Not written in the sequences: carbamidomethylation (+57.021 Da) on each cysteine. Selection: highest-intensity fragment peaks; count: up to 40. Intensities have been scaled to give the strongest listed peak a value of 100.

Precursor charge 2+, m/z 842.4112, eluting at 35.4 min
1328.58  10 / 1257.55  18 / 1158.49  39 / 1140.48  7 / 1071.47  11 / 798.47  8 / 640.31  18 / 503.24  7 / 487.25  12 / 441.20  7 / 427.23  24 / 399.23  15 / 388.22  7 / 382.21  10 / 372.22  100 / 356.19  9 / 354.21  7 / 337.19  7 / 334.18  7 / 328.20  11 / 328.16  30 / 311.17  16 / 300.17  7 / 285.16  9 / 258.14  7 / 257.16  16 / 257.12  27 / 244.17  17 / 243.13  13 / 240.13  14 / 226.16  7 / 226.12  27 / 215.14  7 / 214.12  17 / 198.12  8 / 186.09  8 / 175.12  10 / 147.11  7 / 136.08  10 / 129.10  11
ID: VGGAAAVSTQAMHN[+0.9840]GSPK
Confidence in the match: confident
Modified residues: deamidation on N14 | Chemical formula: C69H114N22O25S | Calculated mass: 1682.8046 Da | Backbone bonds with an ion: 9 of 17
Matched peaks: internal GGAA (257.12) | b6 (427.23) | y6 (640.31) | y2 (244.17) | b3 (214.12) | a4 (257.16) | a6 (399.23) | internal AVS-H2O (240.13) | a2 (129.10) | a5 (328.20) | b4 (285.16) | b5 (356.19) | internal GGA (186.09) | y5 (503.24) | y1 (147.11) | y2-H2O (226.16) | internal AVS (258.14) | y4 (388.22)

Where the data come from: Sample: Homo sapiens. Conditions of this sample: clinical group: histologically normal; time: adult; material: CD8+ T cells; extract: basic reversed-phase peptide fractionation; method: basic reversed-phase fractionation, LTQ Orbitrap Elite; fraction: 05. Which fragmentation method? HCD.